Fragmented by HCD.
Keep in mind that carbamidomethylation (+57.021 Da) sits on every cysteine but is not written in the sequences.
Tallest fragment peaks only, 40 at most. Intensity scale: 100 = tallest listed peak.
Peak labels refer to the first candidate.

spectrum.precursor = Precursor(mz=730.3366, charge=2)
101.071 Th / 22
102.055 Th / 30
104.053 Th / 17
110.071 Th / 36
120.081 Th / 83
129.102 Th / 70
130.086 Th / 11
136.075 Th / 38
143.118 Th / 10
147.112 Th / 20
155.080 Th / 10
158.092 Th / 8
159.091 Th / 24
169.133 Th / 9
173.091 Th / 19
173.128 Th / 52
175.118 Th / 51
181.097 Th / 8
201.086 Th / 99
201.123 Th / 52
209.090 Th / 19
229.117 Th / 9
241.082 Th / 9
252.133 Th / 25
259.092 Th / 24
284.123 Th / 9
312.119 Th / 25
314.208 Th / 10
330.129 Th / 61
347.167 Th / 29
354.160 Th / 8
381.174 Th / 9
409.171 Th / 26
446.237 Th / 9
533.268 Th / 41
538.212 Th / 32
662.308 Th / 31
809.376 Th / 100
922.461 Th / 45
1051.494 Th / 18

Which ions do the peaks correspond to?
101.071: immonium Q, 102.055: immonium E, 120.081: immonium F, 158.092: y1-NH3, 173.091: int(AE-CO), 175.118: y1, 181.097: a2, 201.086: int(AE), 209.090: b2, 241.082: int(EE-H2O), 252.133: a3, 259.092: int(EE), 312.119: int(AEE-H2O), 330.129: int(AEE), 347.167: y3, 381.174: a4, 409.171: b4, 446.237: y4, 533.268: y5, 538.212: b5, 662.308: y6, 809.376: y7, 922.461: y8, 1051.494: y9

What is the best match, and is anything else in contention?
[Gln->pyro-Glu]-QPAEEIFESVGDR (0.99)

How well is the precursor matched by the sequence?
The calculated m/z is 730.3386, so the error is -2.8 ppm.

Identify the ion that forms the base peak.
m/z 809.376 is y7: the last 7 residues (FESVGDR), charge 1+.

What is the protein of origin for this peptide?
Protein ERGIC-53 (LMAN1, P49257), residues 317 to 329.

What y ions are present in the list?
y1, y3, y4, y5, y6, y7, y8 and y9.